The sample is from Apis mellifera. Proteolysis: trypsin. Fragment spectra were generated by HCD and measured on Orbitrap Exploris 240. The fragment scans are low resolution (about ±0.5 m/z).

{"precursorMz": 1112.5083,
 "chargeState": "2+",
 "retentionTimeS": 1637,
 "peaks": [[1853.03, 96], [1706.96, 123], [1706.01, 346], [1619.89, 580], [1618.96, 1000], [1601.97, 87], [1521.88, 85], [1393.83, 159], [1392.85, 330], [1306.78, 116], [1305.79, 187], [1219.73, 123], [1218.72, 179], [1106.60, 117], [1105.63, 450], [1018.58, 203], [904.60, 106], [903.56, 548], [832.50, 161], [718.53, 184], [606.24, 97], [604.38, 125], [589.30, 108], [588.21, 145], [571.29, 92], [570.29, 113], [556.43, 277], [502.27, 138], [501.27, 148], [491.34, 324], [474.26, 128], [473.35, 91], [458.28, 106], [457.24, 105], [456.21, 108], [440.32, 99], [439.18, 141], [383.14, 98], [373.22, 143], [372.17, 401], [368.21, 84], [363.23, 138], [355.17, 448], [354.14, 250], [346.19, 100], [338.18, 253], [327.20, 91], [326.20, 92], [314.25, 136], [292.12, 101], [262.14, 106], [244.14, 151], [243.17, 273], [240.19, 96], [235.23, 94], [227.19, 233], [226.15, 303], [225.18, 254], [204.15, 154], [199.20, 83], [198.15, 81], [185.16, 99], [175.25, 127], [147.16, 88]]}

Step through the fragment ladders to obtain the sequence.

The precursor has m/z 1112.5083 and charge 2+, which gives a neutral mass of 2223.002 Da.

Series: y; read from: C-terminus; start: water plus a proton (19.018):
y1 175.25: +156.23 = R
y2 262.14: +86.89 = S
y3 363.23: +101.09 = T
y4 491.34: +128.11 = K/Q
y5 604.38: +113.04 = L/I
y6 718.53: +114.15 = N
y8 903.56: +185.03 = a mass that would fit A + N, or G + K/Q
y9 1018.58: +115.02 = D
y10 1105.63: +87.05 = S
y11 1218.72: +113.09 = L/I
y12 1305.79: +87.07 = S
y13 1392.85: +87.06 = S
y14 1521.88: +129.03 = E
y15 1618.96: +97.08 = P
y16 1706.01: +87.05 = S
y17 1853.03: +147.02 = F
The gap from the last y ion to the whole peptide (MH+) is 370.98, which corresponds to a gap (residues unknown)

b series, N-terminal residue first, counted from a proton (1.007):
b2 243.17: +242.16 = a mass that would fit E + L/I, or K/Q + N
b3 372.17: +129.00 = E
b? 606.24: +234.07 = a gap (residues unknown)

Combined: (242.16 Da)EFSPESSLSD(185.03 Da)NL(K/Q)TSR. These steps give only the mass of each gap. L is written for L/I.

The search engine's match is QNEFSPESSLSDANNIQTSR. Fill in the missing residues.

Gap 242.16 -> QN (242.102)
Gap 185.03 -> AN (185.080)
Peptide mass: 2223.004 Da (calculated).

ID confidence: very high
Fragment matches:
175.25,y1
262.14,y2
363.23,y3
491.34,y4
604.38,y5
718.53,y6
903.56,y8
1018.58,y9
1105.63,y10
1218.72,y11
1305.79,y12
1392.85,y13
1521.88,y14
1618.96,y15
1706.01,y16
1853.03,y17
243.17,b2
372.17,b3
606.24,b5
346.19,y3-NH3
473.35,y4-H2O
474.26,y4-NH3
225.18,b2-H2O
226.15,b2-NH3
355.17,b3-NH3
501.27,b4-H2O
832.50,b7 or y7
373.22,b3 isotope
904.60,y8 isotope
1106.60,y10 isotope
1219.73,y11 isotope
1306.78,y12 isotope
1393.83,y13 isotope
1619.89,y15 isotope
1706.96,y16 isotope